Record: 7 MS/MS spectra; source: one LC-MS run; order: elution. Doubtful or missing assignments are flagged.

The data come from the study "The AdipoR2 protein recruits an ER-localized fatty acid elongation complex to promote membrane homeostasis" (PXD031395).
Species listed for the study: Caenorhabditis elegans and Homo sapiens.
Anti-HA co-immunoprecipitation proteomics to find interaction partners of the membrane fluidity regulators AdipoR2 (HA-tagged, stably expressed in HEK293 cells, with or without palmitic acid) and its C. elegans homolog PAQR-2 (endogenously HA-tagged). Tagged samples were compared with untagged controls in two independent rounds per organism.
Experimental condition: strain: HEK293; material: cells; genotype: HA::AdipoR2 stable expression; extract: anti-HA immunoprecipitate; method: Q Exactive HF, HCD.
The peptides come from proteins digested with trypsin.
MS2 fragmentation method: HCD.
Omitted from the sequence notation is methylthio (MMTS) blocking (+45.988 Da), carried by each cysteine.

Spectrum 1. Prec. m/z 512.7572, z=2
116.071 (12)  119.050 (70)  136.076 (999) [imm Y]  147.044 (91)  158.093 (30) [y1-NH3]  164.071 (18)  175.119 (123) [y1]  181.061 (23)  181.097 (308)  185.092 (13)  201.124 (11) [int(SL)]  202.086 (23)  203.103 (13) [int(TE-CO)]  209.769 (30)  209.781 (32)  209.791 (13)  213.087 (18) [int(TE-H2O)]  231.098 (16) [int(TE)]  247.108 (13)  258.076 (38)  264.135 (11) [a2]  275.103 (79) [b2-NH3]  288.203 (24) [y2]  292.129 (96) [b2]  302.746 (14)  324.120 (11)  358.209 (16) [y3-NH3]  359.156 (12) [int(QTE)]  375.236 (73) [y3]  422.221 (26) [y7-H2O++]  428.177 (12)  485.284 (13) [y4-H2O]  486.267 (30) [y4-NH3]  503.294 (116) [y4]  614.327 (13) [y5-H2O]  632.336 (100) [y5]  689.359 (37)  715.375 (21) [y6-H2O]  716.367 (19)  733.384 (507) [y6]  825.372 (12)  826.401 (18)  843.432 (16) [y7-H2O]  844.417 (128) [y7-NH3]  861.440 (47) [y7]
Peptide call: YQTEQSLR [99%]
Molecular formula: C43H69N13O16; Theoretical neutral mass: 1023.4985 Da; Neutral mass: 1023.500 Da

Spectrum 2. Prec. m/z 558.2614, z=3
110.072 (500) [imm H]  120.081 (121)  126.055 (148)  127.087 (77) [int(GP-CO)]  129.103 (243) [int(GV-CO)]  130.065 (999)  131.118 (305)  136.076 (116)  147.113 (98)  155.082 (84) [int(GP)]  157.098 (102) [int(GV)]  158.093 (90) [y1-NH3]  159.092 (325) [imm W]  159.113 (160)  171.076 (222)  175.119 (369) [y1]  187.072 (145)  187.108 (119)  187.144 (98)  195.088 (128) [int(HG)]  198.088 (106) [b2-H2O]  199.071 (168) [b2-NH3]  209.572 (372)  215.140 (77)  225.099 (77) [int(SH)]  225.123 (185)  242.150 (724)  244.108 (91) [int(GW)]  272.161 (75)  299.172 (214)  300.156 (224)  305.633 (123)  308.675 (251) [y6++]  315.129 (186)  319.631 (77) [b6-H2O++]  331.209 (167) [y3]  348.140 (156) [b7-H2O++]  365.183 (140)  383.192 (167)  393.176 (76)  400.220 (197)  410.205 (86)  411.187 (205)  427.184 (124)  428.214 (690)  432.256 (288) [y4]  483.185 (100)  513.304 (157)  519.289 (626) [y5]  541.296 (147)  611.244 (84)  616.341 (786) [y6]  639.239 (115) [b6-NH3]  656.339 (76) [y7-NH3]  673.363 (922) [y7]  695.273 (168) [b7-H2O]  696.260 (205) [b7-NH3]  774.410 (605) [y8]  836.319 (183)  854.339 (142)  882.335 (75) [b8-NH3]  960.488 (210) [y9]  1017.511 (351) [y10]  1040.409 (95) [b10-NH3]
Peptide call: QSESSHGWTGPSTGVR [99%]
Molecular formula: C69H105N23O26; Theoretical neutral mass: 1671.7601 Da; Source protein: Filaggrin (FLG, P20930); Taxon: Homo sapiens; Neutral mass: 1671.762 Da

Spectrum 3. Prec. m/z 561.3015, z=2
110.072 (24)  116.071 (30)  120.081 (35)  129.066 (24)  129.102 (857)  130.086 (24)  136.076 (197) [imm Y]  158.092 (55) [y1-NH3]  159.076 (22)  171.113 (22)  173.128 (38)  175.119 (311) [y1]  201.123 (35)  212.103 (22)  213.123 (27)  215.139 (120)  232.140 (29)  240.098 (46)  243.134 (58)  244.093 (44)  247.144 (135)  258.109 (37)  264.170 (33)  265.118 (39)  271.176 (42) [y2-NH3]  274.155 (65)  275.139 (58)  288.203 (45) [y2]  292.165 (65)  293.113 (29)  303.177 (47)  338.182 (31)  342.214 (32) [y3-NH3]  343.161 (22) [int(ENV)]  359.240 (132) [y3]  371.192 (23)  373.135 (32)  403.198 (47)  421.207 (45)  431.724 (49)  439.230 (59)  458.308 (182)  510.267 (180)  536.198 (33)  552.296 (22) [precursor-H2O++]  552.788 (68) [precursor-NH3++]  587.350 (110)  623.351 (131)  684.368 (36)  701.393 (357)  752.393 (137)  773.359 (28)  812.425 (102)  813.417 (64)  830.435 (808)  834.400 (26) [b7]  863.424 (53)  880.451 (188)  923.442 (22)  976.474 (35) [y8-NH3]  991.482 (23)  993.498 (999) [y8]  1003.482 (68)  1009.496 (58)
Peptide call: KENVEYAIR [70%]
Neutral mass: 1120.588 Da
Another precursor seems to contribute: LEQEIATYR (2+, m/z 561.79): 243.134 is b2, 338.182 is y2, 371.192 is b3, 439.230 is y3, 510.267 is y4, 623.351 is y5, 752.393 is y6, 880.451 is y7, 1009.496 is y8

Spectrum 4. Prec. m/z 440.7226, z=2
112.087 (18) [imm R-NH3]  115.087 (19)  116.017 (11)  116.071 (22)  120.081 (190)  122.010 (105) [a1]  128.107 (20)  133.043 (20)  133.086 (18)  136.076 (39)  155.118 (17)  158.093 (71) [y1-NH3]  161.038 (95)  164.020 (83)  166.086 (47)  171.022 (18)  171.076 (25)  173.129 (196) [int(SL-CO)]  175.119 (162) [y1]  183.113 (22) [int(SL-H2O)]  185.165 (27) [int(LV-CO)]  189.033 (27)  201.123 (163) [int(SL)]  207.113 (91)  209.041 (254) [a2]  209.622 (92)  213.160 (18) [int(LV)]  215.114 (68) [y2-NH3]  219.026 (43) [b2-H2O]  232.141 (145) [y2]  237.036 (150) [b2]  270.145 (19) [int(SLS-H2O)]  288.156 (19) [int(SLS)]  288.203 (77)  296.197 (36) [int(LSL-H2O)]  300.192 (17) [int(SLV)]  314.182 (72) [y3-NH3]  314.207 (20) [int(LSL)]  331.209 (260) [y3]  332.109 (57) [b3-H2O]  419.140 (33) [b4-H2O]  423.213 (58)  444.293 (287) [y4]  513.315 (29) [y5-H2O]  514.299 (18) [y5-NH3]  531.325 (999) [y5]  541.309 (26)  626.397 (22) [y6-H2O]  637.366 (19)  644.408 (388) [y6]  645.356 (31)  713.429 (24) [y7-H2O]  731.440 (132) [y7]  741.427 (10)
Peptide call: CSLSLVGR [99%]
Molecular formula: C35H65N11O11S2; Theoretical neutral mass: 879.4306 Da; Source protein: Four and a half LIM domains protein 2 (FHL2, Q14192); Taxon: Homo sapiens; Neutral mass: 879.431 Da

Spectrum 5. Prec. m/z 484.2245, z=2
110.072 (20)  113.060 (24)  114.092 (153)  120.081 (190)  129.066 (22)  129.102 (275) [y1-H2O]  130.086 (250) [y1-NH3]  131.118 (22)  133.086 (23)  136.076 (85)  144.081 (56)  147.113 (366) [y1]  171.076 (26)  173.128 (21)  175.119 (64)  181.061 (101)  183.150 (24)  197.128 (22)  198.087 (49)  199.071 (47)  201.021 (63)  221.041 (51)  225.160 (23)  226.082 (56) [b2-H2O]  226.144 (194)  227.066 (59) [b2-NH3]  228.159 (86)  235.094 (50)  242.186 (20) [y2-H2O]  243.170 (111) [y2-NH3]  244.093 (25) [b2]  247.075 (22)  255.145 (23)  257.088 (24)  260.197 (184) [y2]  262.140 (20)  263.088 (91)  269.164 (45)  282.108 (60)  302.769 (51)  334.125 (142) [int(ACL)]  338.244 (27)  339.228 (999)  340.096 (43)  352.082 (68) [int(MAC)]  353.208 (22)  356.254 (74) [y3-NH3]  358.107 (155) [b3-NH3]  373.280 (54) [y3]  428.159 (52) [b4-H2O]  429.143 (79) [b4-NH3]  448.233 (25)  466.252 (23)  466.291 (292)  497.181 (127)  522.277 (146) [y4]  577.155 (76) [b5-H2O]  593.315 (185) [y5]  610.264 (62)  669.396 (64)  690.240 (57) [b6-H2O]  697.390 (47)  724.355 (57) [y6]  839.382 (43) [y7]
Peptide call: QDMACLLK [99%]
Molecular formula: C39H70N10O12S3; Theoretical neutral mass: 966.4337 Da; Neutral mass: 966.434 Da

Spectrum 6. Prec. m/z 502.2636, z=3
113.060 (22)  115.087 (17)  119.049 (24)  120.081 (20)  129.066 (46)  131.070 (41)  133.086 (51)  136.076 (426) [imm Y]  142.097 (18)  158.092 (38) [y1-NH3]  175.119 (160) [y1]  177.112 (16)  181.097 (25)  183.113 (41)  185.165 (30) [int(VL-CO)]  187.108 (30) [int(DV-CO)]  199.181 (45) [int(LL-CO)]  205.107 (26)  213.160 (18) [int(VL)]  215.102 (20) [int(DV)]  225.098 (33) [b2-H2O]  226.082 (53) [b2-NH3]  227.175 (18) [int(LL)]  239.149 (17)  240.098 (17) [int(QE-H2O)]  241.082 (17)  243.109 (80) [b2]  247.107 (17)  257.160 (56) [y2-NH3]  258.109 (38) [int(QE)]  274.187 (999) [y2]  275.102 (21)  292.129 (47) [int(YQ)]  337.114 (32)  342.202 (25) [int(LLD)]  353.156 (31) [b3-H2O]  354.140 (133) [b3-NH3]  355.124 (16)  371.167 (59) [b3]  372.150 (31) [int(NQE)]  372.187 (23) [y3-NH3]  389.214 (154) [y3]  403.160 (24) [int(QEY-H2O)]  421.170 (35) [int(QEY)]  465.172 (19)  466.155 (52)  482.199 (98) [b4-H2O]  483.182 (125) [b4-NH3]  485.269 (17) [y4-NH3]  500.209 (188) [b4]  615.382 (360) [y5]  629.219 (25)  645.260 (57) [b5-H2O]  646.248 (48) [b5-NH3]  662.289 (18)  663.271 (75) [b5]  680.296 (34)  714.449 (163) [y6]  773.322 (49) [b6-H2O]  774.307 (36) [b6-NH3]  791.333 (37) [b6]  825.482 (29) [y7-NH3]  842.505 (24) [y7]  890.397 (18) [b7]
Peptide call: QNQEYQVLLDVR [99%]
Molecular formula: C65H105N19O22; Theoretical neutral mass: 1503.7682 Da; Neutral mass: 1503.769 Da

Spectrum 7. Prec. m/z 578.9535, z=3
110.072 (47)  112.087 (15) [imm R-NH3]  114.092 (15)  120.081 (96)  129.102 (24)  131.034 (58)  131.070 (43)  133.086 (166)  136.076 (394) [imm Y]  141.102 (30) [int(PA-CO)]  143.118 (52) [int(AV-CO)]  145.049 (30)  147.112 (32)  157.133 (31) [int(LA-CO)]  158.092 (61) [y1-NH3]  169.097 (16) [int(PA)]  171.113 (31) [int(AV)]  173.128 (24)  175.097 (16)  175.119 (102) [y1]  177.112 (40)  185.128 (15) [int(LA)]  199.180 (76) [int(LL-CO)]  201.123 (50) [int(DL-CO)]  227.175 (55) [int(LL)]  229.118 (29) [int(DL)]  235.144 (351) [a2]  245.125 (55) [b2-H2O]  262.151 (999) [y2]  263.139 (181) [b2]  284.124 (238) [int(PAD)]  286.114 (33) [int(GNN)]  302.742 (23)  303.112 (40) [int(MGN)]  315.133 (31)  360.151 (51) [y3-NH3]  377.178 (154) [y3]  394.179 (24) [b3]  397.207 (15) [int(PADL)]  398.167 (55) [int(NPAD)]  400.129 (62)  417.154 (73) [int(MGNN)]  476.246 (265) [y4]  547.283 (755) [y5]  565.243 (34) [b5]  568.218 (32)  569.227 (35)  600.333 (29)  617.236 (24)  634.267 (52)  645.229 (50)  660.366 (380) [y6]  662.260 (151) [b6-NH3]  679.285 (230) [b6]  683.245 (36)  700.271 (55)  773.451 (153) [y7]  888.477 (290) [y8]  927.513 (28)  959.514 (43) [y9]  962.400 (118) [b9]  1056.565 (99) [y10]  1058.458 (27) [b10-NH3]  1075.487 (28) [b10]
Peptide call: YVMGNNPADLLAVDSR [99%]
Molecular formula: C74H119N21O25S; Theoretical neutral mass: 1733.8407 Da; Source protein: Desmoglein-1 (DSG1, Q02413); Taxon: Homo sapiens; Neutral mass: 1733.839 Da